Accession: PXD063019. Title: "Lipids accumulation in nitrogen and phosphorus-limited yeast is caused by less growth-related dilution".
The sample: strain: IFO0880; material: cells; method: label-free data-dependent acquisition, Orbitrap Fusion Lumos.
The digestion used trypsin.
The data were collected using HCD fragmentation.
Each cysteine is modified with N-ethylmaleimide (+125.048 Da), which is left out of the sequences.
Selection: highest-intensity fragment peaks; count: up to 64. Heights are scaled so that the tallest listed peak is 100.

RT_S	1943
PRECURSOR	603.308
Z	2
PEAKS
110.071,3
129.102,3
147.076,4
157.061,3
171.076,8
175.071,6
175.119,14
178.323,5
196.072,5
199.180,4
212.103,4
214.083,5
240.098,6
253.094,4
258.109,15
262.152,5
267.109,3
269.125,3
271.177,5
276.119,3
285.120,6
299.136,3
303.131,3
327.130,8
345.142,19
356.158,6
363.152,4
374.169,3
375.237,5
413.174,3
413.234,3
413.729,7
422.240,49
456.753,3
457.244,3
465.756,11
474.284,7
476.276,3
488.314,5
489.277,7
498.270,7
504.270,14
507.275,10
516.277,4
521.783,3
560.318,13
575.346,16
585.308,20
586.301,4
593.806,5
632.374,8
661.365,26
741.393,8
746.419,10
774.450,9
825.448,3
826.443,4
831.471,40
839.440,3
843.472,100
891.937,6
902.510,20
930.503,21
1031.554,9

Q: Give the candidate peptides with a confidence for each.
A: {"SSTSPNGSILSR": "very high, 99%"}

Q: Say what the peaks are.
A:
843.472: y8
422.240: y8²⁺
930.503: y9
345.142: b4-H2O
575.346: y5
258.109: b3-H2O
175.119: y1
465.756: y9²⁺
746.419: y7
507.275: y10-H2O²⁺
1031.554: y10
632.374: y6
413.729: y8-NH3²⁺
175.071: b2
356.158: int(SPNG)
375.237: y3
262.152: y2
516.277: y10²⁺
147.076: a2
826.443: y8-NH3
363.152: b4
212.103: int(PN)
269.125: int(PNG)
413.234: y8-H2O²⁺
157.061: b2-H2O
457.244: y9-NH3²⁺
299.136: int(SPN)
276.119: b3
456.753: y9-H2O²⁺

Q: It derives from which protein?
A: Cell wall surface anchor family protein (AAT19DRAFT_12131, A0A2T0AFE8, Rhodotorula toruloides), residues 968 to 979 (not unique: other genes encoding it, 1).

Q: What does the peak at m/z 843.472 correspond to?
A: m/z 843.472 is identified as y8, representing the last 8 residues (PNGSILSR), charge 1+.

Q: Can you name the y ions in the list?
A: y1, y2, y3, y5, y6, y7, y8, y9 and y10.